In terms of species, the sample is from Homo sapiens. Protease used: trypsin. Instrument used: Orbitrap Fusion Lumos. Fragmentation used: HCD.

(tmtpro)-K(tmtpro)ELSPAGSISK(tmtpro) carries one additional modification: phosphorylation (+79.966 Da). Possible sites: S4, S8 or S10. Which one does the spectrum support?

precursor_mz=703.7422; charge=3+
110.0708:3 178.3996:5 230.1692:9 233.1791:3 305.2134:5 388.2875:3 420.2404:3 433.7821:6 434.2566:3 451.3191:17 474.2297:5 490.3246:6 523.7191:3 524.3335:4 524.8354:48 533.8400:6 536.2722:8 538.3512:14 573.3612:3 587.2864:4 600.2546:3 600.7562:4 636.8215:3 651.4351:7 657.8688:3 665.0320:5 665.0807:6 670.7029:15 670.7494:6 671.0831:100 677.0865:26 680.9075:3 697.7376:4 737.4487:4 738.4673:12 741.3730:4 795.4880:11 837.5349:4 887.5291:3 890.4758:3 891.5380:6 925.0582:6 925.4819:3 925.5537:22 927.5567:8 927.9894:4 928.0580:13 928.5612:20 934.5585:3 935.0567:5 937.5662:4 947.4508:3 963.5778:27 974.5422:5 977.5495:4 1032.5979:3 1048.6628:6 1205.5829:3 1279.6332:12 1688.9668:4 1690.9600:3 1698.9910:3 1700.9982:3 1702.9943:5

Modification site S4, peptide (tmtpro)-K(tmtpro)ELS(ph)PAGSISK(tmtpro). Compatible with y4 at 738.4673, y5 at 795.4880 and y7 at 963.5778: S4. Not compatible: S8. The evidence from y2 at 538.3512, y4 at 738.4673 and y7 at 963.5778 fits S4 and not S10.

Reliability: 99%
Ions assigned:
451.3191  y1
538.3512  y2
651.4351  y3
738.4673  y4
795.4880  y5
963.5778  y7
433.7821  b2++
490.3246  b3++
657.8688  b6++
1032.5979  y8-H3PO4
1048.6628  b4-H3PO4
524.8354  b4-H3PO4++
573.3612  b5-H3PO4++
680.9075  b8-H3PO4++
737.4487  b9-H3PO4++
671.0831  p-H3PO4+++
697.7376  p-H2O+++
305.2134  intact tag